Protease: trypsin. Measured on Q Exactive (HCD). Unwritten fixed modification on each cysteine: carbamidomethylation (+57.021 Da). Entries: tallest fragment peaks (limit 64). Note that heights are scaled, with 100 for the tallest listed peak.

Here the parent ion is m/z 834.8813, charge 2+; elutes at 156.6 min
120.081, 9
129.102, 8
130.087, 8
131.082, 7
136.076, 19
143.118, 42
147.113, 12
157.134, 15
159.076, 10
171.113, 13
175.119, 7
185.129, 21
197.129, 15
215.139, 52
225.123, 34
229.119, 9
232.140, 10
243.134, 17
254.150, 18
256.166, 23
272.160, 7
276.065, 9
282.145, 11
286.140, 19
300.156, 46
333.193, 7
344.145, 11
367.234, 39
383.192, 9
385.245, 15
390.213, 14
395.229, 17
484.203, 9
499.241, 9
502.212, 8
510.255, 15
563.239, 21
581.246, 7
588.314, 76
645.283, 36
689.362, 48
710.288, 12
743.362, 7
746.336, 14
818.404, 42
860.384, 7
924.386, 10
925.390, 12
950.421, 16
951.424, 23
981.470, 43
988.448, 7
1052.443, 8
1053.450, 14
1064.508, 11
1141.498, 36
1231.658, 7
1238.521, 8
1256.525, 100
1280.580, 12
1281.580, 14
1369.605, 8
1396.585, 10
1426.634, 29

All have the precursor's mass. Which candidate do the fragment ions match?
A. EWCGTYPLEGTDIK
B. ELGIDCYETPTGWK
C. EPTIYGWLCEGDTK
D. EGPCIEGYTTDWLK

Answer: B
For the b and y ions, the match counts are 1 for A, 13 for B, 1 for C and 1 for D.

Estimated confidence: 0.99
Assigned peaks:
* 129.102 = y1-H2O+
* 130.087 = y1-NH3+
* 131.082 = int. TG-CO
* 136.076 = imm. Y
* 143.118 = int. LG-CO
* 147.113 = y1+
* 159.076 = int. TG
* 171.113 = int. LG
* 215.139 = a2+
* 225.123 = b2-H2O+
* 229.119 = int. ID
* 243.134 = b2+
* 272.160 = a3+
* 276.065 = int. DC
* 282.145 = b3-H2O+
* 286.140 = int. GID
* 300.156 = b3+
* 333.193 = y2+
* 390.213 = y3+
* 395.229 = b4-H2O+
* 510.255 = b5-H2O+
* 588.314 = y5+
* 689.362 = y6+
* 818.404 = y7+
* 981.470 = y8+
* 1141.498 = y9+
* 1238.521 = y10-H2O+
* 1256.525 = y10+
* 1369.605 = y11+
* 1426.634 = y12+